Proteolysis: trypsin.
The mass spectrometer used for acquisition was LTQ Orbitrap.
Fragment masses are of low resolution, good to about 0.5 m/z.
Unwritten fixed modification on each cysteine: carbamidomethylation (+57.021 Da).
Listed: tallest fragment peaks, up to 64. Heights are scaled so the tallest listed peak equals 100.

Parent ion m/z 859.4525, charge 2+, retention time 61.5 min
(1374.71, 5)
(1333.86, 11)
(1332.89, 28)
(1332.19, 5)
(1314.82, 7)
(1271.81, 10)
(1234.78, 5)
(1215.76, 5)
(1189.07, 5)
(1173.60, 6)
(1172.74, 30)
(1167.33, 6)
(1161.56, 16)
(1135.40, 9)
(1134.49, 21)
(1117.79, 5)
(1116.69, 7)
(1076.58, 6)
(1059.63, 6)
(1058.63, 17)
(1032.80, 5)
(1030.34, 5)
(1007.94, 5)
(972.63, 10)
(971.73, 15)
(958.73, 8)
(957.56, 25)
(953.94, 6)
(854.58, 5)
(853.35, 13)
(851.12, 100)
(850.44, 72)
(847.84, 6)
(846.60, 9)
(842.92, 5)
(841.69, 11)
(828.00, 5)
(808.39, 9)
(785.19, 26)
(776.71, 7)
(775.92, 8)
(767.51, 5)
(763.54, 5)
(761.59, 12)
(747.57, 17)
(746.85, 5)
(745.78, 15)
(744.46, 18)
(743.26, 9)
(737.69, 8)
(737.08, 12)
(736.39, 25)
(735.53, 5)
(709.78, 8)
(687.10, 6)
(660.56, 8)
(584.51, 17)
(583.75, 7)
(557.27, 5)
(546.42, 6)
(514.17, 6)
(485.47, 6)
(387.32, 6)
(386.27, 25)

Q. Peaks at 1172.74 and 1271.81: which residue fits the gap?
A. The match is valine (V): gap 99.07, residue mass 99.07.

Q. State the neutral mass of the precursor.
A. Neutral mass = 2 × (m/z − 1.00728) = 1716.890 Da.

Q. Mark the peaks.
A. 386.27 y(3) +HVM; 485.47 y(4) +V; 584.51 y(5) +V; 747.57 y(6) +Y; 957.56 y(8) +PL; 1058.63 y(9) +T; 1172.74 y(10) +N; 1271.81 y(11) +V; 767.51 y(13)(2+) +DF; 546.42 b(5); 660.56 b(6) +N; 761.59 b(7) +T; 971.73 b(9) +PL; 1134.49 b(10) +Y; 1332.89 b(12) +VV; 785.19 b(14)(2+) +HV; 744.46 b(7)-NH3; 1116.69 b(10)-H2O; 1215.76 b(11)-H2O; 1314.82 b(12)-H2O; 850.44 prec-H2O(2+); 387.32 y(3)+i; 958.73 y(8)+i; 972.63 b(9)+i; 1059.63 y(9)+i; 1135.40 b(10)+i; 1173.60 y(10)+i; 1333.86 b(12)+i

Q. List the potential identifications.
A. LADFVNTPLYVVHVM, 0.99

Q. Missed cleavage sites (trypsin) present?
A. None present.

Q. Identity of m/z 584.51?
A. The peak at m/z 584.51 belongs to y(5), i.e. the last 5 residues (VVHVM), charge 1+.

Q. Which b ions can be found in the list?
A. b5, b6, b7, b9, b10, b12 and b14.

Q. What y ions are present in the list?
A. y3, y4, y5, y6, y8, y9, y10, y11 and y13.